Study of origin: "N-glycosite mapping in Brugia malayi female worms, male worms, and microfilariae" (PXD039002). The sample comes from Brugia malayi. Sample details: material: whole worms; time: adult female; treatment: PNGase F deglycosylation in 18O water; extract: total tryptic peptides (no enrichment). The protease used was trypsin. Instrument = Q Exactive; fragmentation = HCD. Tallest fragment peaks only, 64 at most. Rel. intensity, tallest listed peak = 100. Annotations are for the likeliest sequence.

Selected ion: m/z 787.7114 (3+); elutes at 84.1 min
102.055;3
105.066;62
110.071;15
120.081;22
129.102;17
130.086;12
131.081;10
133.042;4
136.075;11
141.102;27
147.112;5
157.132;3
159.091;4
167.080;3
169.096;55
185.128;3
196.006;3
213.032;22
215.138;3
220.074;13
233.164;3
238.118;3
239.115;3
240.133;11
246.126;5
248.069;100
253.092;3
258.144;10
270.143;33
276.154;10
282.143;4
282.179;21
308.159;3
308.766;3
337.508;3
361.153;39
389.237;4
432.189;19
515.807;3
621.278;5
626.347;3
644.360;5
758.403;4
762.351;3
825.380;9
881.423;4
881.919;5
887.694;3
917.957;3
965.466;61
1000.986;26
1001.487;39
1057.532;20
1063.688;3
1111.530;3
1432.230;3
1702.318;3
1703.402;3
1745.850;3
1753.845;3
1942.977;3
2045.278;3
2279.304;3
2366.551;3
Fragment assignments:
mz,ion
147.11,y1
276.15,y2
389.24,y3
644.36,y6
758.40,y7
1111.53,y10
881.42,y15++
965.47,y17++
1000.99,y18++
1057.53,y19++
248.07,b2
361.15,b3
432.19,b4
129.10,y1-H2O
130.09,y1-NH3
258.14,y2-H2O
626.35,y6-H2O
220.07,a2
141.10,internal AP-CO
157.13,internal IA-CO
169.10,internal AP
185.13,internal IA
239.12,internal TH
240.13,internal APA
253.09,internal HD
282.18,internal IAP
102.06,immonium E
110.07,immonium H
120.08,immonium F
133.04,immonium C(cam)
881.92,y15++ isotope
1001.49,y18++ isotope
Call: SC[Carbamidomethyl]IAPALFFDQTHDNPSAIEK - 99%
Mods: carbamidomethylation on C2
Monoisotopic mass: 2360.1107 Da
Precursor neutral mass: 2360.112 Da